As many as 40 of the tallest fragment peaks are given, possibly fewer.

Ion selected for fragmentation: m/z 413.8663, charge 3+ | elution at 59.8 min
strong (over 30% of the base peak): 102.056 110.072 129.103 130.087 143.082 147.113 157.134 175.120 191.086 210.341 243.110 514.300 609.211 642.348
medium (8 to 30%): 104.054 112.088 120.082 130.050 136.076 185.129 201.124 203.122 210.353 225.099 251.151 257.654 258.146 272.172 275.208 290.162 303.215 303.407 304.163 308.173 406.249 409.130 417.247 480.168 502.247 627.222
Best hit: EC(+57.02)HAEVPLER - 99%
Elemental formula: C51H82N16O18S; Error: +4.6 ppm; Explained intensity: 33%; Cleavages seen: 5 of 9; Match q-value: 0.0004; Protein: Hemolectin (Hml, Q9U5D0); Residues: 1552-1561; Species: Drosophila melanogaster; Observed mass: 1238.577 Da
Annotated peaks: a1 = 102.06 | imm. H = 110.07 | imm. R-NH3 = 112.09 | y1 = 175.12 | y4++ = 257.65 | y2 = 304.16 | b3-H2O = 409.13 | y3 = 417.25 | b4-H2O = 480.17 | y4 = 514.30 | b5-H2O = 609.21 | b5 = 627.22

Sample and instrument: Species: Drosophila melanogaster. The study maps mitochondrial protein methylation in Drosophila larvae using stable isotope labelling of amino acids in flies (methyl-SILAF) on holidic food. These runs appear to test whether folate species contribute methyl groups to proteins: larvae were fed heavy-labelled serine and total lysates were compared with a background run. The proteins underwent trypsin digestion. For these spectra the fragmentation method was HCD.